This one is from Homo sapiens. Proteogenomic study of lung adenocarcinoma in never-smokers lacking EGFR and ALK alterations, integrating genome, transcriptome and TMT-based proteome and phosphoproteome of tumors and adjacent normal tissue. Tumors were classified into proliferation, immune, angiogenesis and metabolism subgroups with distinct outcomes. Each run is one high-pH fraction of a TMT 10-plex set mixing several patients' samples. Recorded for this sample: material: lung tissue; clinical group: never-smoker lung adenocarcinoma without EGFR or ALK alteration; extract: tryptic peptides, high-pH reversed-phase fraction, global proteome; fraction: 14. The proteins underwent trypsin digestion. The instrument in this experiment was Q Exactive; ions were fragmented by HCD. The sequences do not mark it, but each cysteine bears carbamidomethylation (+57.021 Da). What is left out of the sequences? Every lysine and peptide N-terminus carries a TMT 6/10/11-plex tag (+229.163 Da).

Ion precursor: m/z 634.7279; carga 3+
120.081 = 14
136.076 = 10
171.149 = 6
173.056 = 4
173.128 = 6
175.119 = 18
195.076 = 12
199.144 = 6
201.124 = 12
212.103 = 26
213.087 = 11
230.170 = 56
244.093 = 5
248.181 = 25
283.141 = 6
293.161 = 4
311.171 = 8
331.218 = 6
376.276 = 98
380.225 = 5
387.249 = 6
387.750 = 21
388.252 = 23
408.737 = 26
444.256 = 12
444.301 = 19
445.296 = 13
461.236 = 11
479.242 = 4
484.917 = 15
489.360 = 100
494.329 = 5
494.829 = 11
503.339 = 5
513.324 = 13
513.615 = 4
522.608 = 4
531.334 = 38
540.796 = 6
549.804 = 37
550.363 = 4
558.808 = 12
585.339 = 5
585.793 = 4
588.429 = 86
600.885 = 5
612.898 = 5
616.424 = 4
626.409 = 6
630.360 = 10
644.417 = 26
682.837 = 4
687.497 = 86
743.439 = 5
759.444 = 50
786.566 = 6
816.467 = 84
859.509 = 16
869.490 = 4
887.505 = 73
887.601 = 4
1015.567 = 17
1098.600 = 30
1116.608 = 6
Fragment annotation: 376.276 = y1 | 489.360 = y2 | 588.429 = y3 | 687.497 = y4 | 786.566 = y5 | 331.218 = b1 | 444.301 = b2 | 531.334 = b3 | 644.417 = b4 | 759.444 = b5 | 816.467 = b6 | 887.505 = b7 | 1015.567 = b8 | 1116.608 = b9 | 513.324 = b3-H2O | 626.409 = b4-H2O | 869.490 = b7-H2O | 1098.600 = b9-H2O | 503.339 = a3 | 616.424 = a4 | 859.509 = a7 | 171.149 = int(VV-CO) | 173.056 = int(DG) | 173.128 = int(LS-CO) | 199.144 = int(VV) | 201.124 = int(LS) | 244.093 = int(DGA) | 230.170 = intact tag
Putative peptide: TLSLDGAQTVVVIK (confidence 99%)
PTMs: only the fixed ones; Explained intensity: 69%; Source protein: Mucin-5AC (MUC5AC, P98088); Location: 491-504; Order not fixed by the main ion series: none